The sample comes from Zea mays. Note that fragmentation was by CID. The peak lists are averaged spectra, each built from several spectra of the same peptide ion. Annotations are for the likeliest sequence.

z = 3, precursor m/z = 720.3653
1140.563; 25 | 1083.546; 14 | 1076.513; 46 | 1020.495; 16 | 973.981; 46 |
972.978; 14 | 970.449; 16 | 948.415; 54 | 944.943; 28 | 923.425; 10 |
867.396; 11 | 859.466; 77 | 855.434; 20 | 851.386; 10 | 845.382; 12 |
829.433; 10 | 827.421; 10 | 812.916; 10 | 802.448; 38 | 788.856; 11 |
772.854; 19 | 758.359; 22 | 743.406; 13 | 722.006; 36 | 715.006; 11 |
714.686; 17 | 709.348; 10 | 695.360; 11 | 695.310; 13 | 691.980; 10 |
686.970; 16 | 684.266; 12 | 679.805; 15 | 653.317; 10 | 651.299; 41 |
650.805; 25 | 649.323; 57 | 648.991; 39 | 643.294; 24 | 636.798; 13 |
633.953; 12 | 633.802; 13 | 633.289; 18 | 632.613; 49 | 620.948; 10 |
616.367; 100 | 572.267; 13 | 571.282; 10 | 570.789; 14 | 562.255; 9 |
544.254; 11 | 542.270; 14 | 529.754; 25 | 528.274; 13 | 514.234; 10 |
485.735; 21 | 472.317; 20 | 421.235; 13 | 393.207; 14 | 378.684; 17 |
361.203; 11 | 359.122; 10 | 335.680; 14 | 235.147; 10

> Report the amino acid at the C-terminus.
Arginine [R].

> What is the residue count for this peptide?
It has 20 residues.

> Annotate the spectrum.
ion	m/z
y4	472.317
y6	616.367
y7	802.448
y8	859.466
y10	1076.513
y13 2+	709.348
y15 2+	827.421
y18 2+	972.978
y18 3+	648.991
b6	643.294
b8	855.434
b9	970.449
b9 2+	485.735
b10	1083.546
b10 2+	542.270
b11	1140.563
b11 2+	570.789
b12 2+	650.805
y7-NH3 2+	393.207
y8-H2O 2+	421.235
y10-H2O 2+	529.754
precursor-NH3 3+	714.686
b11 2+ 13C	571.282
y18 3+ 13C	649.323

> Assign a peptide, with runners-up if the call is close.
VDPGHHVLDIGC(+57.02)GWGSLAIR
Match probability: 99%